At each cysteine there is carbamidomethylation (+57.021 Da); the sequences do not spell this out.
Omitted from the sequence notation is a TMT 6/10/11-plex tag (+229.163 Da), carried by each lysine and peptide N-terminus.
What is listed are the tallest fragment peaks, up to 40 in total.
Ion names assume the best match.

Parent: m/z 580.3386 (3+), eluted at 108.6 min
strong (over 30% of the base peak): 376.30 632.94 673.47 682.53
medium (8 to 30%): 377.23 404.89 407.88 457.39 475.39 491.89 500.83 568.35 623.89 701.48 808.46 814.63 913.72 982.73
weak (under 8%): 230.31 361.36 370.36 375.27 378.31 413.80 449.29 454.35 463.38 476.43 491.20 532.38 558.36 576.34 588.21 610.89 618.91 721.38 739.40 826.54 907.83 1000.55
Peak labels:
y(1)+ 376.30
y(2)+ 475.39
y(4)+ 739.40
y(4)++ 370.36
y(5)+ 826.54
y(5)++ 413.80
y(6)++ 463.38
b(3)+ 588.21
b(4)+ 701.48
b(5)+ 814.63
b(5)++ 407.88
b(6)+ 913.72
b(7)+ 1000.55
b(7)++ 500.83
b(9)++ 632.94
b(10)++ 682.53
y(3)-H2O+ 558.36
y(4)-H2O+ 721.38
y(5)-H2O+ 808.46
y(5)-H2O++ 404.89
y(6)-H2O++ 454.35
b(7)-H2O+ 982.73
b(7)-H2O++ 491.89
b(9)-H2O++ 623.89
b(6)++ or y(2)-H2O+ 457.39
b(10)-H2O++ or a(4)+ 673.47
y(1)+ isotope 377.23
y(2)+ isotope 476.43
Best hit: DQDLIVSYTVK (prob. 99%)
Mods: only the fixed ones; Monoisotopic mass: 1737.9918 Da; Intensity explained: 93%; Observed mass: 1737.994 Da; Order not fixed by the main ion series: D1-D3, Y8-T9

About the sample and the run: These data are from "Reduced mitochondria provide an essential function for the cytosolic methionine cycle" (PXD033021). Source organism: Paratrimastix pyriformis. Sample conditions: material: cells; tmt channels: differential centrifugation subcellular fractions (LOPIT). Proteins were subjected to digestion with trypsin. The spectra come from Orbitrap Fusion, and fragmentation was by CID. Fragment masses are of low resolution, good to about 0.5 m/z.